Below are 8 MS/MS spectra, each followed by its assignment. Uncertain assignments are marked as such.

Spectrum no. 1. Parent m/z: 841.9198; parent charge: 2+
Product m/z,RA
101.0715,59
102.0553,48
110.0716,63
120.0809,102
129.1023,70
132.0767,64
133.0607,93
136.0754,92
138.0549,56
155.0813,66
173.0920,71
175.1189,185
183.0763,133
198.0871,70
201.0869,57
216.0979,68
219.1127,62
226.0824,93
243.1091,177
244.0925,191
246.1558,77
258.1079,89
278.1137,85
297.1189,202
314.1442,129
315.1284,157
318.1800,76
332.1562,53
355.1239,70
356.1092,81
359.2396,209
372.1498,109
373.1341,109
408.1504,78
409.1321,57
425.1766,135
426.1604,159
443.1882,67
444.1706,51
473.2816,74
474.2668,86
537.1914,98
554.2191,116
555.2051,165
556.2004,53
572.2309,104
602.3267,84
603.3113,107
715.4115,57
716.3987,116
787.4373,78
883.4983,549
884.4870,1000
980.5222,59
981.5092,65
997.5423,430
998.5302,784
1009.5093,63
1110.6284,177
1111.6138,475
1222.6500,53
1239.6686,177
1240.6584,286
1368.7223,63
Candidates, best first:
1) EANQEINPALEN[Deamidated]LAR	85%
2) EANQEIN[Deamidated]PALENLAR	10%
Too few site-determining ions to place the modification firmly.
Modifications: deamidation on N12; Molecular formula: C70H115N21O27; Precursor error: -1.2 ppm; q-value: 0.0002
Fragment annotation for the leading candidate: 884.4870 -> y8, 998.5302 -> y9, 1111.6138 -> y10, 1240.6584 -> y11, 359.2396 -> y3, 297.1189 -> b3-H2O, 175.1189 -> y1, 243.1091 -> NQ internal, 555.2051 -> b5-NH3, 426.1604 -> b4-NH3, 315.1284 -> b3, 425.1766 -> b4-H2O, 183.0763 -> b2-H2O, 314.1442 -> ANQ internal, 554.2191 -> b5-H2O, 716.3987 -> y6, 372.1498 -> NQE internal, 603.3113 -> y5, 572.2309 -> b5, 258.1079 -> QE internal, 474.2668 -> y4, 787.4373 -> y7, 246.1558 -> y2, 173.0920 -> a2, 443.1882 -> b4, 981.5092 -> y9-NH3, 1368.7223 -> y12, 980.5222 -> y9-H2O, 101.0715 -> immonium Q, 201.0869 -> b2, 1222.6500 -> y11-H2O, 102.0553 -> a1

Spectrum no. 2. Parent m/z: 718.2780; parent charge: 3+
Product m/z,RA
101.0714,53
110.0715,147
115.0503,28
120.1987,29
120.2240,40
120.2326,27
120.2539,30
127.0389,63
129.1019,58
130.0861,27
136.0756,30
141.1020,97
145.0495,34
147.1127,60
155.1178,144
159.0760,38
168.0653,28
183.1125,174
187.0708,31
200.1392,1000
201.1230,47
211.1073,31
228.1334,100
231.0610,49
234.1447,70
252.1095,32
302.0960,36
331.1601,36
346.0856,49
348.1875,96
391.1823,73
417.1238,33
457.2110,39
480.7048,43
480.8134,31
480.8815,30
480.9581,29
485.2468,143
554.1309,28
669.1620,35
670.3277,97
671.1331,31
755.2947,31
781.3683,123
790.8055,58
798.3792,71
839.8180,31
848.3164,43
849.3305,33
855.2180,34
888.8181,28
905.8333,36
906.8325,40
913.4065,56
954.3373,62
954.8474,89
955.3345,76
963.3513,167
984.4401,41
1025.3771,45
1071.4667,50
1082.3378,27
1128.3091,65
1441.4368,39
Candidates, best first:
1) NIDDDADDADSADQGQHNSK plus a sodium ion in place of a proton (+21.982 Da), site not determined	90%
Fragment annotation: 200.1392 -> a2, 963.3513 -> y18 2+, 110.0715 -> immonium H, 485.2468 -> y4, 781.3683 -> y7-NH3, 228.1334 -> b2, 670.3277 -> y6, 348.1875 -> y3, 954.8474 -> y18-NH3 2+, 391.1823 -> y7-NH3 2+, 798.3792 -> y7, 234.1447 -> y2, 954.3373 -> y18-H2O 2+, 147.1127 -> y1, 129.1019 -> y1-H2O, 790.8055 -> y15 2+, 913.4065 -> y8, 101.0714 -> immonium Q, 1071.4667 -> y10, 231.0610 -> DD internal, 346.0856 -> DDD internal, 848.3164 -> y16 2+, 984.4401 -> y9, 457.2110 -> y8 2+, 159.0760 -> SA internal, 905.8333 -> y17 2+, 331.1601 -> y3-NH3, 302.0960 -> DDA internal, 417.1238 -> DDDA internal, 252.1095 -> HN internal, 755.2947 -> y14 2+, 211.1073 -> b2-NH3, 839.8180 -> y16-NH3 2+, 187.0708 -> DA internal, 130.0861 -> y1-NH3, 1082.3378 -> b10

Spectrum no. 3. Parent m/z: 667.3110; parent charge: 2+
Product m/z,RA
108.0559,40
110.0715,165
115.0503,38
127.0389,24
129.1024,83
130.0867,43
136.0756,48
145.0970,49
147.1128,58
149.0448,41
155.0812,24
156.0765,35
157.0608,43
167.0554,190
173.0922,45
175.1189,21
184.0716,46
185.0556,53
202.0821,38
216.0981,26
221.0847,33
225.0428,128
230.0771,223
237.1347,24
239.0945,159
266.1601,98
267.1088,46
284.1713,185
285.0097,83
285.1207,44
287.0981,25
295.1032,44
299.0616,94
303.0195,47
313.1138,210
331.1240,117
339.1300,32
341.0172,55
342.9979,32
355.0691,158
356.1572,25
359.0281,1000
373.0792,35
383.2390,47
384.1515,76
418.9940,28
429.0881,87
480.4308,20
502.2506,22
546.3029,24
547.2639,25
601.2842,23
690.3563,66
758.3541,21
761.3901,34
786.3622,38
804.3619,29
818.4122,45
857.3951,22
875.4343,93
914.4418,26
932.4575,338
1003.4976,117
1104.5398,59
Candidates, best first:
1) N[Deamidated]NTAGGGAGSYVHK	50%
2) NN[Deamidated]TAGGGAGSYVHK	45%
Too few site-determining ions to place the modification firmly.
Fragment annotation for the leading candidate: 932.4575 -> y10, 230.0771 -> b2, 313.1138 -> b3-H2O, 284.1713 -> y2, 110.0715 -> immonium H, 1003.4976 -> y11, 331.1240 -> b3, 266.1601 -> y2-H2O, 875.4343 -> y9, 129.1024 -> y1-H2O, 384.1515 -> b4-H2O, 690.3563 -> y6, 1104.5398 -> y12, 147.1128 -> y1, 136.0756 -> immonium Y, 383.2390 -> y3, 818.4122 -> y8, 130.0867 -> y1-NH3, 202.0821 -> a2, 761.3901 -> y7, 914.4418 -> y10-H2O, 216.0981 -> AGS internal, 546.3029 -> y4, 601.2842 -> y13-NH3 2+, 502.2506 -> y11 2+

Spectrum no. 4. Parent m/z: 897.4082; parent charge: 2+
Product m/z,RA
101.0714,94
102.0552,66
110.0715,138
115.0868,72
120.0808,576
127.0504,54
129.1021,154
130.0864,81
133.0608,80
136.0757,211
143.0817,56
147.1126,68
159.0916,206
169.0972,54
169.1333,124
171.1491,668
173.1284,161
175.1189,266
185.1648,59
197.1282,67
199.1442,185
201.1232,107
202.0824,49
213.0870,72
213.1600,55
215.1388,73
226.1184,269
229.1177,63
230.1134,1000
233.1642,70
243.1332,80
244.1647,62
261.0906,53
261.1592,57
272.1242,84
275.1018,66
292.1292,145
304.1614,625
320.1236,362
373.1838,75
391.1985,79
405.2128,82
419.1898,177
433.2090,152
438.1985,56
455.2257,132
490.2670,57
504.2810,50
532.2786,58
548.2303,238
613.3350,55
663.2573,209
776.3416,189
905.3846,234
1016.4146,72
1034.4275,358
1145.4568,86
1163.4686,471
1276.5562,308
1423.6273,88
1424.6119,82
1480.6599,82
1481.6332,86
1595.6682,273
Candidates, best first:
1) VVN[Deamidated]GFLEEELDEDER	90%
Modifications: deamidation on N3; Molecular formula: C76H116N18O32; Precursor error: +0.9 ppm
Fragment annotation: 171.1491 -> a2, 304.1614 -> y2, 120.0808 -> immonium F, 1163.4686 -> y9, 320.1236 -> N[Deamidated]GF internal, 1034.4275 -> y8, 1276.5562 -> y10, 1595.6682 -> y13, 175.1189 -> y1, 548.2303 -> y4, 905.3846 -> y7, 663.2573 -> y5, 776.3416 -> y6, 199.1442 -> b2, 419.1898 -> y3, 433.2090 -> N[Deamidated]GFL internal, 201.1232 -> LD-CO internal, 1423.6273 -> y11, 1145.4568 -> y9-H2O, 272.1242 -> VN[Deamidated]G internal, 243.1332 -> LE internal, 215.1388 -> LE-CO internal, 1016.4146 -> y8-H2O, 233.1642 -> FL-CO internal, 102.0552 -> immonium E, 229.1177 -> LD internal, 261.1592 -> FL internal, 613.3350 -> b6-H2O

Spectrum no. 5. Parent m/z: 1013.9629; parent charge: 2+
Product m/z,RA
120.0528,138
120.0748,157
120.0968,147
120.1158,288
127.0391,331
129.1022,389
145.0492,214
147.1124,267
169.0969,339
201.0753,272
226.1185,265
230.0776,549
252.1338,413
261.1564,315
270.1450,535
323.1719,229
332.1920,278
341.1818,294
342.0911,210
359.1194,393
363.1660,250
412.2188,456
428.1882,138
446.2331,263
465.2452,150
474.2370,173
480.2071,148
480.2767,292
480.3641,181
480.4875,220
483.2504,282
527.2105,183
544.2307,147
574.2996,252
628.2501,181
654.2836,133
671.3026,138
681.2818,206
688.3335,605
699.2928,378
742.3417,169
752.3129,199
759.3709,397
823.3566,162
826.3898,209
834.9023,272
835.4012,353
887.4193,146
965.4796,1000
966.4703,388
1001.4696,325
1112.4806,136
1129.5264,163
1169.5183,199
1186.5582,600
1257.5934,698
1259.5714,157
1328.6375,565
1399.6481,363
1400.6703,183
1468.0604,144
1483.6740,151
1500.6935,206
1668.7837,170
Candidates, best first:
1) N[Deamidated]NEPATAAAGQNQANQNANK	70%
2) NN[Deamidated]EPATAAAGQNQANQNANK	25%
Too few site-determining ions to place the modification firmly.
Fragment annotation for the leading candidate: 1257.5934 -> y12, 688.3335 -> y6, 1186.5582 -> y11, 1328.6375 -> y13, 230.0776 -> b2, 270.1450 -> PAT internal, 412.2188 -> PATAA internal, 252.1338 -> PAT-H2O internal, 759.3709 -> y7, 359.1194 -> b3, 129.1022 -> y1-H2O, 699.2928 -> b7, 1399.6481 -> y14, 835.4012 -> y17 2+ 13C, 169.0969 -> PA internal, 1001.4696 -> y9, 261.1564 -> y2, 341.1818 -> PATA internal, 332.1920 -> y3, 834.9023 -> y17 2+, 147.1124 -> y1, 446.2331 -> y4, 574.2996 -> y5, 342.0911 -> b3-NH3, 826.3898 -> y17-NH3 2+, 681.2818 -> b7-H2O, 1500.6935 -> y15, 752.3129 -> b8-H2O, 1169.5183 -> y11-NH3, 527.2105 -> b5, 628.2501 -> b6, 1668.7837 -> y17, 742.3417 -> y7-NH3, 1129.5264 -> y10, 823.3566 -> b9-H2O, 1483.6740 -> y15-NH3, 887.4193 -> y8, 428.1882 -> GQNQ internal, 671.3026 -> y6-NH3

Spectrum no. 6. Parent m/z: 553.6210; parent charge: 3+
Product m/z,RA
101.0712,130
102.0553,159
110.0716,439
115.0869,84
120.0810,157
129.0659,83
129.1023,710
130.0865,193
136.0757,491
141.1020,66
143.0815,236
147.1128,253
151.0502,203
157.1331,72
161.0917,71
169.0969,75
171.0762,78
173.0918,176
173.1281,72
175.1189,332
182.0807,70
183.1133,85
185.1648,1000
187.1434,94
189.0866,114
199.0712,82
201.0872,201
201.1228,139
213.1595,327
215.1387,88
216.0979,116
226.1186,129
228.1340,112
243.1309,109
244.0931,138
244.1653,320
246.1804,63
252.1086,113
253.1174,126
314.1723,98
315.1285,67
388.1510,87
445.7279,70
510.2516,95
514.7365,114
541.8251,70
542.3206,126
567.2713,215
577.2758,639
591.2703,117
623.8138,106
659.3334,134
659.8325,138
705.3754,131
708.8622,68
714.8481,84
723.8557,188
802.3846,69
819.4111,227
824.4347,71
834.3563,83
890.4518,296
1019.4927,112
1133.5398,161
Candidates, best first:
1) VIEAINEANKPM[Dioxidation]AAR	85%
Modifications: dioxidation on M12; Molecular formula: C69H119N21O24S; Precursor error: -2.8 ppm; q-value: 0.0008
Fragment annotation: 185.1648 -> a2, 577.2758 -> y5, 175.1189 -> y1, 213.1595 -> b2, 890.4518 -> y8, 819.4111 -> y7, 567.2713 -> y10 2+, 723.8557 -> y13 2+, 1133.5398 -> y10, 102.0553 -> immonium E, 659.8325 -> y12 2+ 13C, 659.3334 -> y12 2+, 705.3754 -> y6, 1019.4927 -> y9, 623.8138 -> y11 2+, 314.1723 -> IEA internal, 510.2516 -> y9 2+, 714.8481 -> y13-H2O 2+, 445.7279 -> y8 2+, 802.3846 -> y7-NH3, 315.1285 -> NEA internal

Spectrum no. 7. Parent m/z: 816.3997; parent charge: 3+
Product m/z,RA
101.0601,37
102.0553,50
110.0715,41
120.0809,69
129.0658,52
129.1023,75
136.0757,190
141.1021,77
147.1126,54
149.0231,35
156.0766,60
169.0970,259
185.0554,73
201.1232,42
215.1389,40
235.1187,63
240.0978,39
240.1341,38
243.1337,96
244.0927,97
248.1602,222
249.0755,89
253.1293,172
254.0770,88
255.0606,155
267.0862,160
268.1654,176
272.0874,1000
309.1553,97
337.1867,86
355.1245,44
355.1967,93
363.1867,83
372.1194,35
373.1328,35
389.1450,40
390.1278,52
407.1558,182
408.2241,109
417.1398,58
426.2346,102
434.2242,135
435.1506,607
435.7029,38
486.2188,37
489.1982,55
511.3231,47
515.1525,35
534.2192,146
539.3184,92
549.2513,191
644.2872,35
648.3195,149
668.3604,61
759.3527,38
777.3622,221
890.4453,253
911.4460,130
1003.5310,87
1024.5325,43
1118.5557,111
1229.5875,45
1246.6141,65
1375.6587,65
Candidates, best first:
1) [Acetyl]-DNYVPAVSALEQDIIEVDADTK	85%
Modifications: acetylation on the N-terminus; Molecular formula: C106H167N25O41; Precursor error: +0.9 ppm; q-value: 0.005
Fragment annotation: 272.0874 -> b2, 435.1506 -> b3, 169.0970 -> PA internal, 890.4453 -> y8, 248.1602 -> y2, 777.3622 -> y7, 549.2513 -> y5, 136.0757 -> immonium Y, 407.1558 -> a3, 268.1654 -> VPA internal, 255.0606 -> b2-NH3, 648.3195 -> y6, 534.2192 -> b4, 434.2242 -> y4, 1118.5557 -> y10, 426.2346 -> PAVSA internal, 244.0927 -> a2, 243.1337 -> LE internal, 355.1967 -> PAVS internal, 539.3184 -> PAVSAL internal, 254.0770 -> b2-H2O, 1003.5310 -> y9, 363.1867 -> y3, 141.1021 -> PA-CO internal, 129.1023 -> y1-H2O, 1375.6587 -> y12, 1246.6141 -> y11, 417.1398 -> b3-H2O, 147.1126 -> y1, 102.0553 -> immonium E, 1229.5875 -> y11-NH3, 355.1245 -> EQD-H2O internal, 215.1389 -> LE-CO internal, 759.3527 -> y7-H2O, 486.2188 -> LEQD internal, 373.1328 -> EQD internal

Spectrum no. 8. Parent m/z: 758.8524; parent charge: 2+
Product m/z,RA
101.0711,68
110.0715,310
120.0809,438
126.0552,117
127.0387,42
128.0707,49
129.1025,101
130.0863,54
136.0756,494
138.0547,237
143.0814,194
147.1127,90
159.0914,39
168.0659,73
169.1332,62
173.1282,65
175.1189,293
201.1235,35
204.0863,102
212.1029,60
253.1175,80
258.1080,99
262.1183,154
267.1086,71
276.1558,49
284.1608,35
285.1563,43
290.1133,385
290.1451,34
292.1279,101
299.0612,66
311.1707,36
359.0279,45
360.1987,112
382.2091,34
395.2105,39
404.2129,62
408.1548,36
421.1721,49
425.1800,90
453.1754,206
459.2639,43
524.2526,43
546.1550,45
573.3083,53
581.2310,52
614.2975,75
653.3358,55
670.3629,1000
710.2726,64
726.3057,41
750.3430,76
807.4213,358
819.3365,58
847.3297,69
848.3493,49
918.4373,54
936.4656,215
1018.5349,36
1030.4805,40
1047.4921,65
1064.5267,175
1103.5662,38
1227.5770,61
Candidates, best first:
1) [Formyl]-NFYQEHPNVANR	90%
Modifications: formylation on the N-terminus; Molecular formula: C66H93N21O21; Precursor error: +3.1 ppm; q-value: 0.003
Fragment annotation: 670.3629 -> y6, 136.0756 -> immonium Y, 120.0809 -> immonium F, 290.1133 -> b2, 807.4213 -> y7, 110.0715 -> immonium H, 175.1189 -> y1, 936.4656 -> y8, 453.1754 -> b3, 1064.5267 -> y9, 262.1183 -> a2, 360.1987 -> y3, 292.1279 -> YQ internal, 258.1080 -> QE internal, 425.1800 -> a3, 750.3430 -> precursor-NH3 2+, 614.2975 -> y10 2+, 267.1086 -> EH internal, 847.3297 -> b6, 101.0711 -> immonium Q, 1047.4921 -> y9-NH3, 710.2726 -> b5, 404.2129 -> y7 2+, 1227.5770 -> y10, 212.1029 -> PN internal, 819.3365 -> a6, 653.3358 -> y6-NH3, 918.4373 -> y8-H2O, 573.3083 -> y5, 581.2310 -> b4, 421.1721 -> YQE internal, 524.2526 -> y9-NH3 2+, 459.2639 -> y4, 285.1563 -> NVA internal, 311.1707 -> PNV internal, 382.2091 -> PNVA internal

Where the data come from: This one is from Drosophila melanogaster. Digestion was done with trypsin. Note that the data were acquired on Q Exactive with HCD fragmentation.